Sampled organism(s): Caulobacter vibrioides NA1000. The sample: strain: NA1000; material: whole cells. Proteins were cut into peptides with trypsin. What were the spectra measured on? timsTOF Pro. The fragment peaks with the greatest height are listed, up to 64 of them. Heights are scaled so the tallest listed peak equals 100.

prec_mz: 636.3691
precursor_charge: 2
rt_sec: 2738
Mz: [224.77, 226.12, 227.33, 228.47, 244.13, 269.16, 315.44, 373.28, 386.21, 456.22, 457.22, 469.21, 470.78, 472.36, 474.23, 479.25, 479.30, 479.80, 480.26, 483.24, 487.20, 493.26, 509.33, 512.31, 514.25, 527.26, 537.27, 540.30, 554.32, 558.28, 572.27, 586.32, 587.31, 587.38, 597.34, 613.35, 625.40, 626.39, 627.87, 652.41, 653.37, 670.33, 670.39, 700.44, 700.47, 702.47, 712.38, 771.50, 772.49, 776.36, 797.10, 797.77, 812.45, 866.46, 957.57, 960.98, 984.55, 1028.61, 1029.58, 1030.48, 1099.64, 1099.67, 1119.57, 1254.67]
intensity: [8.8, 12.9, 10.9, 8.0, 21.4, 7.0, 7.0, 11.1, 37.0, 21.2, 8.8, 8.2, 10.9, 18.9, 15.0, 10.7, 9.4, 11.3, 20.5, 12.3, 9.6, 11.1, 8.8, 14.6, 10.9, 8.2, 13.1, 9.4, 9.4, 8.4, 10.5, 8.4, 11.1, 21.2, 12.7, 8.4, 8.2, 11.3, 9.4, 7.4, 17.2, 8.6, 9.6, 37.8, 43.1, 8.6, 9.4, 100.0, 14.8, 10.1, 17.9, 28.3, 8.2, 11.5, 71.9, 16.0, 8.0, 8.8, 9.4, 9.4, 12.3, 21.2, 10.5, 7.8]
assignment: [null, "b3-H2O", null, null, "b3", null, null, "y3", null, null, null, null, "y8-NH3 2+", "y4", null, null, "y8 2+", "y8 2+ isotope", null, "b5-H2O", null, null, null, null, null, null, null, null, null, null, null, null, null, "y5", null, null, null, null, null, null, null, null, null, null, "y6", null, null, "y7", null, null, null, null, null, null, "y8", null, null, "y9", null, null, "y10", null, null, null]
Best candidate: ATAAWALDVILK
Conf.: 99%
Runners-up: -
Modified residues: none
Formula: C60H98N14O16
Calculated monoisotopic mass: 1270.7285 Da
Error: -3.8 ppm
Matched intensity: 37%
Stretches of unproven order: A1-T2, I10-K12